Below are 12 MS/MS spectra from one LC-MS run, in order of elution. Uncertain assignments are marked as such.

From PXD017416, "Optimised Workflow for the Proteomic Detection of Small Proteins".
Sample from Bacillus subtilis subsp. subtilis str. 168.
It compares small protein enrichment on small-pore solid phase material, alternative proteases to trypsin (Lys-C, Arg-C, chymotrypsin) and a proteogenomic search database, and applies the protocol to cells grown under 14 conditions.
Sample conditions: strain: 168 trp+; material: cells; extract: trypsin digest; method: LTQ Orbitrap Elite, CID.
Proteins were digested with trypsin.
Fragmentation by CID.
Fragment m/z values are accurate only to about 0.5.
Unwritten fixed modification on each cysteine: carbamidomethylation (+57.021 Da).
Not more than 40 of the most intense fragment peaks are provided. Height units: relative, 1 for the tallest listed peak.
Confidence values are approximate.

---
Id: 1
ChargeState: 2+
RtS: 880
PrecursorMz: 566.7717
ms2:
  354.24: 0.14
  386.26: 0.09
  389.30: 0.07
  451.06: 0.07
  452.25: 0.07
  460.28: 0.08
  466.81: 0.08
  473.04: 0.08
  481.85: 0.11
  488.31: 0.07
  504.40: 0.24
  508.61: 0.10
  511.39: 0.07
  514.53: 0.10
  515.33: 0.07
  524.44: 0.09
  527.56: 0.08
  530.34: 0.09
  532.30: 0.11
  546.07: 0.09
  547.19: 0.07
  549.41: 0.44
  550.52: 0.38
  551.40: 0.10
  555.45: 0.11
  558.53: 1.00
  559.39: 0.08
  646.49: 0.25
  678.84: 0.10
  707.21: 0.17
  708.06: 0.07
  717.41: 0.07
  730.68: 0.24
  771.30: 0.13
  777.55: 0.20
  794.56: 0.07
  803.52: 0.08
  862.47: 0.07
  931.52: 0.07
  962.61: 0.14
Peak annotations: none made
Putative IDs: no peptide assigned

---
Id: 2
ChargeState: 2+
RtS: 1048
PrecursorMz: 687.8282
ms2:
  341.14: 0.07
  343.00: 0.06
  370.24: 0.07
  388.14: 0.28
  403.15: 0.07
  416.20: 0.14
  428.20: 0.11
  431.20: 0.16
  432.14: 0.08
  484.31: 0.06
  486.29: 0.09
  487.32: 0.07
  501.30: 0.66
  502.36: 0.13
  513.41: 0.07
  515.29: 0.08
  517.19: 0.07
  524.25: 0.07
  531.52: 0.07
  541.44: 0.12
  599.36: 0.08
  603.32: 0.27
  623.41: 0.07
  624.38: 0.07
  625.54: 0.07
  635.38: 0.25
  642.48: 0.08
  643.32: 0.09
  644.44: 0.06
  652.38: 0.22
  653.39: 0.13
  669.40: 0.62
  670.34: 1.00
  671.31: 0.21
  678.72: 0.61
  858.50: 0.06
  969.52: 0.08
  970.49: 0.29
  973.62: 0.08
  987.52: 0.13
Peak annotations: 370.24 = y(4)-H2O, 388.14 = y(4), 517.19 = b(5), 678.72 = precursor-H2O 2+, 858.50 = y(8), 969.52 = b(9)-H2O, 970.49 = b(9)-NH3, 973.62 = y(9), 987.52 = b(9)
Putative IDs:
1) QTTADQENVPSGK (0.85)

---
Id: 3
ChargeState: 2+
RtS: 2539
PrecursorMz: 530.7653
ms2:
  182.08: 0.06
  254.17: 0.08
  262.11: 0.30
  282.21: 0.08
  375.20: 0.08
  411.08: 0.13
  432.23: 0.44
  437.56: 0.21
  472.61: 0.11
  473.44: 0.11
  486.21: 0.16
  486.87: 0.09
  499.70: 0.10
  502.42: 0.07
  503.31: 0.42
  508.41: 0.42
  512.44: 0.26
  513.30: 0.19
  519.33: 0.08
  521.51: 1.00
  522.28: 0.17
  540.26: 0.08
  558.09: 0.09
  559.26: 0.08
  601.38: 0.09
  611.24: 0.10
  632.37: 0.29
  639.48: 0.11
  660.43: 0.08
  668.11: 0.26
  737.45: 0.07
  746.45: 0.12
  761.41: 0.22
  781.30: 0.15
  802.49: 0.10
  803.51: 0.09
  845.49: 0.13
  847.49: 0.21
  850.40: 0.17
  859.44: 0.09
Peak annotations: 262.11 = y(2), 282.21 = b(3)-H2O, 375.20 = y(3), 432.23 = y(4), 503.31 = y(5), 521.51 = precursor-H2O 2+, 540.26 = b(5)-H2O, 611.24 = b(6)-H2O, 632.37 = y(6), 761.41 = y(7), 781.30 = b(8)-H2O
Putative IDs:
1) EGIEEAGISR (0.99)

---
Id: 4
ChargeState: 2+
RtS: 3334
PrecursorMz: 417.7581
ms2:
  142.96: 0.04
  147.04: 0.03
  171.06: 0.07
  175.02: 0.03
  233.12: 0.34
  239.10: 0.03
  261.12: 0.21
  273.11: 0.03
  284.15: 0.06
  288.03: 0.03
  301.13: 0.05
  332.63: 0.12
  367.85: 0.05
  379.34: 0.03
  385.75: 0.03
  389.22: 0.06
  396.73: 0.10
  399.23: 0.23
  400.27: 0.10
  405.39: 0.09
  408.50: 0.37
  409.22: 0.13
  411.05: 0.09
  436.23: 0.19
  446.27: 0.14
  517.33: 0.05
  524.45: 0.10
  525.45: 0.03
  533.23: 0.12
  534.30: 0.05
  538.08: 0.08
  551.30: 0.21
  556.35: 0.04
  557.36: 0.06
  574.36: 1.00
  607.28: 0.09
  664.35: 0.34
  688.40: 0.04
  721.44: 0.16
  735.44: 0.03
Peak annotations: 147.04 = y(1), 233.12 = a(2), 261.12 = b(2), 389.22 = b(3), 408.50 = precursor-H2O 2+, 446.27 = y(4), 556.35 = y(5)-H2O, 557.36 = y(5)-NH3, 574.36 = y(5), 688.40 = b(6), 721.44 = y(6)
Putative IDs:
1) LFQSIVK (0.55)
2) IFGKELK (0.10)
The evidence is split between these peptides.

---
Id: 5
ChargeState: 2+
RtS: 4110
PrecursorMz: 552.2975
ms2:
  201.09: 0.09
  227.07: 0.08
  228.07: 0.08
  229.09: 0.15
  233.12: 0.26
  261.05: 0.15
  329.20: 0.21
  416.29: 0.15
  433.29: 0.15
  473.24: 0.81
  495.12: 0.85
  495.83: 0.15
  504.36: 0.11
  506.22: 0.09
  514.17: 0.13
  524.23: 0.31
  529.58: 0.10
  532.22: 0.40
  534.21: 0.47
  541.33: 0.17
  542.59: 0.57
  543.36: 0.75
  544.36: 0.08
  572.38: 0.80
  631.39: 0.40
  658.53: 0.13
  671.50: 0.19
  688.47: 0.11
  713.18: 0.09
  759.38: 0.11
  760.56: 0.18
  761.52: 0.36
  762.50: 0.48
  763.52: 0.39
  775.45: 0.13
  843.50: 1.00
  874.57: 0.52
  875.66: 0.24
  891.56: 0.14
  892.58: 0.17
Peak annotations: none made
Putative IDs: unidentified

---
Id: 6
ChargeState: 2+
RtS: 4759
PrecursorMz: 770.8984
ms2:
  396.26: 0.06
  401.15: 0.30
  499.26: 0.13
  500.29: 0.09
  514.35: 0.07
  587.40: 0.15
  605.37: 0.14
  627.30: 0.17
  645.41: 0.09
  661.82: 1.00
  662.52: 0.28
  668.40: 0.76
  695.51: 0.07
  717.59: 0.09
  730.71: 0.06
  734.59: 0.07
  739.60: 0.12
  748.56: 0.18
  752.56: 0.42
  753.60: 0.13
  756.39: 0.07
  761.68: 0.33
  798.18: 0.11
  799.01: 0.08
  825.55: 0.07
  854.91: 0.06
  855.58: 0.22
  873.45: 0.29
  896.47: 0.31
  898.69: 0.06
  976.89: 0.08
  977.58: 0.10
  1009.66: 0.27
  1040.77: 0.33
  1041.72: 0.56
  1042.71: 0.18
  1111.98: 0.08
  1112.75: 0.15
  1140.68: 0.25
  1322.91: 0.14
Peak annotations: 401.15 = y(3), 514.35 = b(5)-H2O, 627.30 = b(6)-H2O, 645.41 = b(6), 668.40 = y(6), 756.39 = b(7)-H2O, 761.68 = precursor-H2O 2+, 855.58 = b(8)-H2O, 873.45 = b(8), 896.47 = y(8), 1009.66 = y(9), 1041.72 = b(10), 1042.71 = b(10) M+1, 1140.68 = b(11)
Putative IDs:
1) ETETAIEVPAVPER (0.85)

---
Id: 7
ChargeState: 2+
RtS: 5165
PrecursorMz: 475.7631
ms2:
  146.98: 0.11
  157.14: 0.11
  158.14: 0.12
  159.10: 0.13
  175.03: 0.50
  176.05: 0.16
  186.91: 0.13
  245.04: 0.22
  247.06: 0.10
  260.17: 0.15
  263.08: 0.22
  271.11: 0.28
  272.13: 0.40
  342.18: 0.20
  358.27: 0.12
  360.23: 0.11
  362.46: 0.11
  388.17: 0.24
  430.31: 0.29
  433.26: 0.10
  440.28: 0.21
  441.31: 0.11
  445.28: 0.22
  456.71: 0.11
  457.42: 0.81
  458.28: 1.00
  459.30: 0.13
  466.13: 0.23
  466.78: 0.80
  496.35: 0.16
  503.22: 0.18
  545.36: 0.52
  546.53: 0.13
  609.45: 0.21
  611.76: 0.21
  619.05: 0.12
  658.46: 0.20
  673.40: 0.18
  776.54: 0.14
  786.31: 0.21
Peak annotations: none made
Putative IDs: no confident match

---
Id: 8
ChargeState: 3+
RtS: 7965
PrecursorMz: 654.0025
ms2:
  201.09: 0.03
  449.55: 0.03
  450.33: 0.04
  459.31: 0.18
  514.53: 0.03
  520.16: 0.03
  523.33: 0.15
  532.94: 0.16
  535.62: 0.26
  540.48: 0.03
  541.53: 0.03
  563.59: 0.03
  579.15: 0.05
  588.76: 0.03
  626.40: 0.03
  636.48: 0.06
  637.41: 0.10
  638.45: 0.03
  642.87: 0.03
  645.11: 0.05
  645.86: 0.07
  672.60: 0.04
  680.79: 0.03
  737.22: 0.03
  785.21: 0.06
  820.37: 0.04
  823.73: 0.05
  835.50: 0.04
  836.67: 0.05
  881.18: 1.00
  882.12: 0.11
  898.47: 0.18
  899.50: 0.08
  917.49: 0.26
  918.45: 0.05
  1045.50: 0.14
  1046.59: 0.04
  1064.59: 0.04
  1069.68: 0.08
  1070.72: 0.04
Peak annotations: none made
Putative IDs: unidentified

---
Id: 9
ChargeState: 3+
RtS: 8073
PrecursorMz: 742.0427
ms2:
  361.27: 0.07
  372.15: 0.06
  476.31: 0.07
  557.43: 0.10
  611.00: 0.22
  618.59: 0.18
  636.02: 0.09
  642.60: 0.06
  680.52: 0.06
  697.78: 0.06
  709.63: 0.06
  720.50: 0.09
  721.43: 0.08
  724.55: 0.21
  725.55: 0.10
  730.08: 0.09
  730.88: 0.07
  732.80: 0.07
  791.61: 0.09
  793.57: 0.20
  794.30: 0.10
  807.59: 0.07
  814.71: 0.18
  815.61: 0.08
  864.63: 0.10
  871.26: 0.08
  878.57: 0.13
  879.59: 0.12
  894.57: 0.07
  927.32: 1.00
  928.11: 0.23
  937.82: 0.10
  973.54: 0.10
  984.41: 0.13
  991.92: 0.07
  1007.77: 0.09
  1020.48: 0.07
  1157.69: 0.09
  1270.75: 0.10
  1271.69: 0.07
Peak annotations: none made
Putative IDs: unidentified

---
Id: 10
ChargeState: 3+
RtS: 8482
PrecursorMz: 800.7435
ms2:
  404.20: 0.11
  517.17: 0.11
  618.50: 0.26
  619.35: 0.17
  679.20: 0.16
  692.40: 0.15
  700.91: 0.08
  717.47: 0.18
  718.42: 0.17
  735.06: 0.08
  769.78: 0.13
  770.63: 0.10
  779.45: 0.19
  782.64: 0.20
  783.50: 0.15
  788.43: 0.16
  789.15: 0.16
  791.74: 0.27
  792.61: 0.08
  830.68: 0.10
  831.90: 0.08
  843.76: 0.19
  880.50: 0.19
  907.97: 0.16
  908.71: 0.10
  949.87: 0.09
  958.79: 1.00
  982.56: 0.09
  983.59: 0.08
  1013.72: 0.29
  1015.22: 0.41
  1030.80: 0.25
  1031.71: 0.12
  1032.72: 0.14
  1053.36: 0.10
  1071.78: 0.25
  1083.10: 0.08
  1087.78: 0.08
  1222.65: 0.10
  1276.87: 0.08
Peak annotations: 692.40 = y(5), 779.45 = y(6), 843.76 = y(14) 2+, 880.50 = y(7), 907.97 = y(15) 2+, 958.79 = y(16) 2+, 1015.22 = y(17) 2+, 1071.78 = y(18) 2+
Putative IDs:
1) EELITEFPHVVLLTSDESWR (0.90)

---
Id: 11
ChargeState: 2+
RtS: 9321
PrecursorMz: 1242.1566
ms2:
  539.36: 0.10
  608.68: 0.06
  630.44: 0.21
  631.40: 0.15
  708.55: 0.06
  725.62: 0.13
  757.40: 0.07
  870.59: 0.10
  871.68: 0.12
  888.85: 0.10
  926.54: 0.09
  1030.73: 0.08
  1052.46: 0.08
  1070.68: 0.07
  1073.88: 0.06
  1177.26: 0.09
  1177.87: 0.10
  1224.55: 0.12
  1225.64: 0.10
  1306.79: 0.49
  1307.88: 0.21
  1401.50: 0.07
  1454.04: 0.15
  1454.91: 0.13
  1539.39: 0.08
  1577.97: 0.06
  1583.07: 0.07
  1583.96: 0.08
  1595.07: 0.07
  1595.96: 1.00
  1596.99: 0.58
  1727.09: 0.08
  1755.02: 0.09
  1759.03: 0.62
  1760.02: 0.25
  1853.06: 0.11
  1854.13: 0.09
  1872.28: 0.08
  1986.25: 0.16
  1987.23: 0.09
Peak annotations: 539.36 = y(5), 708.55 = b(7)-NH3, 725.62 = b(7), 757.40 = y(7), 870.59 = y(8), 871.68 = b(8)-NH3, 888.85 = b(8), 1070.68 = y(10), 1577.97 = y(15)-H2O, 1595.96 = y(15), 1596.99 = y(15) M+1, 1727.09 = b(16), 1759.03 = y(16), 1760.02 = y(16) M+1, 1872.28 = y(17), 1986.25 = y(18), 1987.23 = y(18) M+1
Putative IDs:
1) TALLVNIYPEDIAEAIAFFASSK (0.90)

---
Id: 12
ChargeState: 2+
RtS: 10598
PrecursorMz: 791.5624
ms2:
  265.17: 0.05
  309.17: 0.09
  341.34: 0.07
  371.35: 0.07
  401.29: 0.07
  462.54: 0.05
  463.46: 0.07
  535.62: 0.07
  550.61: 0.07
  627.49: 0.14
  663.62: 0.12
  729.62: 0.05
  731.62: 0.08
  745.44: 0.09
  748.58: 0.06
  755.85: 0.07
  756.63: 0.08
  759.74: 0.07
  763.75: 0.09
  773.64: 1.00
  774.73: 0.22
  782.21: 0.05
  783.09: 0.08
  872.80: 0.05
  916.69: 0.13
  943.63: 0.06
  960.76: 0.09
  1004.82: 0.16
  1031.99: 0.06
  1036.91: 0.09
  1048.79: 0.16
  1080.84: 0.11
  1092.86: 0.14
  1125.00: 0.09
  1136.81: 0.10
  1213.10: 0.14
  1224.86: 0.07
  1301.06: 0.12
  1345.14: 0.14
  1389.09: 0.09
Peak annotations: none made
Putative IDs: not identified